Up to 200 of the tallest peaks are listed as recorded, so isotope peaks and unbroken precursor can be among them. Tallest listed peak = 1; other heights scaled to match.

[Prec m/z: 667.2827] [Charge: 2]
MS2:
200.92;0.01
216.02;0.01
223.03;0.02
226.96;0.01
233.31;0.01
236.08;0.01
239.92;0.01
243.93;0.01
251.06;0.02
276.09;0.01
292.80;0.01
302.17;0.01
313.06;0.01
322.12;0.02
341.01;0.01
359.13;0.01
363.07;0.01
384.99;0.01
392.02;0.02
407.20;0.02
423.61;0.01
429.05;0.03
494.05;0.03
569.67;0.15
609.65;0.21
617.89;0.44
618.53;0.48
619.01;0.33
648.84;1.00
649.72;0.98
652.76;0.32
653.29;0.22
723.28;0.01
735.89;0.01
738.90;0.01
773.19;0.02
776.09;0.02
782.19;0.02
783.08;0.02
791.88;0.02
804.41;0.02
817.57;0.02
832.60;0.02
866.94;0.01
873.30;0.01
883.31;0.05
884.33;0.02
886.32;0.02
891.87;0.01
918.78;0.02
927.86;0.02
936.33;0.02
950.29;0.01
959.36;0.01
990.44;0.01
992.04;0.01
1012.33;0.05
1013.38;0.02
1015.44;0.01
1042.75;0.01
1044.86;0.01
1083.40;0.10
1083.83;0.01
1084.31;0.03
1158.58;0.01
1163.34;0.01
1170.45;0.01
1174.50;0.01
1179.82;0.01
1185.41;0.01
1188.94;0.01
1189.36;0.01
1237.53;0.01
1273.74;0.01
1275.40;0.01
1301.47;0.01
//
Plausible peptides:
#1 SYAETNSSSMEK [secure, 99%]
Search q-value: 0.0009
Source protein: Autophagy-related protein 11 (ATG11, Q12527)
Organism: Saccharomyces cerevisiae
Precursor neutral mass: 1332.551 Da
Assignments: a(2) at 223.03, b(2) at 251.06, y(4) at 494.05, y(7) at 782.19, y(7) isotope at 783.08, y(8) at 883.31, y(8) isotope at 884.33, y(9) at 1012.33, y(9) isotope at 1013.38, y(10) at 1083.40

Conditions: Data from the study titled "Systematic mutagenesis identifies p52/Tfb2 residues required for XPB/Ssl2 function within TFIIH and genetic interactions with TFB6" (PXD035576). Sample species: Saccharomyces cerevisiae. Conditions of this sample: material: Rad3-protein A immunoprecipitate (TFIIH) from whole-cell extract; medium: CSM minus leucine; extract: IgG pull-down, TEV elution, trypsin digest. Digest: trypsin. For these measurements the instrument was Orbitrap Eclipse. The fragment scans are low resolution (about ±0.5 m/z).